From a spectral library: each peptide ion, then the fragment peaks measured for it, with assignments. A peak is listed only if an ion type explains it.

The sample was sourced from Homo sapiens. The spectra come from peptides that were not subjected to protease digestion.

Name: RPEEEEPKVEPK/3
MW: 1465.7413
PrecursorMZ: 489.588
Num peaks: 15
129.102 100 y1-H2O
130.087 22 y1-NH3
147.113 35 y1
226.155 31 y2-H2O
244.165 62 y2
349.215 23 y6^2
512.248 16 b4
533.780 12 y9-H2O^2
538.774 12 b9-H2O^2
547.781 10 b9^2
612.297 43 b10^2
641.287 34 b5
742.335 11 a6
770.330 67 b6
977.476 62 b8-H2O
Posterior probability: 0.99

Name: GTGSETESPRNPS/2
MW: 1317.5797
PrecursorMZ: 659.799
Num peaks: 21
131.082 4 a2
141.066 7 b2-H2O
145.061 5 int. GS
159.077 15 b2
198.088 10 b3-H2O
203.103 20 y2
217.082 5 int. SE
231.097 5 int. ET
285.119 4 b4-H2O
300.119 7 y3-NH3
303.129 4 b4
414.162 9 b5-H2O
515.208 5 b6-H2O
553.270 5 y5-NH3
570.300 66 y5
657.332 72 y6
786.374 52 y7
869.406 8 y8-H2O
887.422 100 y8
1016.458 22 y9
1160.516 18 y11
Posterior probability: 0.99